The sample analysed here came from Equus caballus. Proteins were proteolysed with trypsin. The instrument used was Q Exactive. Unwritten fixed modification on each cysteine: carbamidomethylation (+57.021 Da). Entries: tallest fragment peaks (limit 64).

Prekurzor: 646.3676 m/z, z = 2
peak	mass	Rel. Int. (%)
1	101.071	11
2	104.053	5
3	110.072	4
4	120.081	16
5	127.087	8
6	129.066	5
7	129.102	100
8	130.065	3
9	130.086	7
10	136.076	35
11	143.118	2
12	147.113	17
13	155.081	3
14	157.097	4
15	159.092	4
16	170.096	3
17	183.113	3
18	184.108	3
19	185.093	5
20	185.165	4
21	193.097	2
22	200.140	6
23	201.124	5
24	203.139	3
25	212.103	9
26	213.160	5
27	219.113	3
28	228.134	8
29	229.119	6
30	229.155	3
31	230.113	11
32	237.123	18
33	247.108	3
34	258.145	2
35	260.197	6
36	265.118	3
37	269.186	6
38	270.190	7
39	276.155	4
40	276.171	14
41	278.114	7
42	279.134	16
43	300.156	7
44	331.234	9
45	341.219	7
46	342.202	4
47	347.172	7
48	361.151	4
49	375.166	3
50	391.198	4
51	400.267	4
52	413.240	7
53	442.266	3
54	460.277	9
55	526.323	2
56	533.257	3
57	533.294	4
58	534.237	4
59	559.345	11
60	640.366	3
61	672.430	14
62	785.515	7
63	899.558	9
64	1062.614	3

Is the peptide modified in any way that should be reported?
The answer is no.

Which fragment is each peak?
| m/z | ion |
|---|---|
| 129.102 | y1-H2O |
| 136.076 | imm(Y) |
| 147.113 | y1 |
| 672.430 | y6 |
| 101.071 | a2 |
| 230.113 | b3 |
| 559.345 | y5 |
| 899.558 | y8 |
| 331.234 | y3 |
| 460.277 | y4 |
| 212.103 | b3-H2O |
| 130.086 | y1-NH3 |
| 341.219 | int. NII |
| 300.156 | int. VEA |
| 413.240 | int. IVEA |
| 785.515 | y7 |
| 260.197 | y2 |
| 129.066 | b2 |
| 391.198 | int. YNI |
| 342.202 | int. IVE |
| 442.266 | y4-H2O |
| 375.166 | b4-H2O |
| 1062.614 | y9 |

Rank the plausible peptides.
GATYNIIVEALK, 0.99

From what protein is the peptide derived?
Fibronectin (FN1, Q28377), residues 2256 to 2267.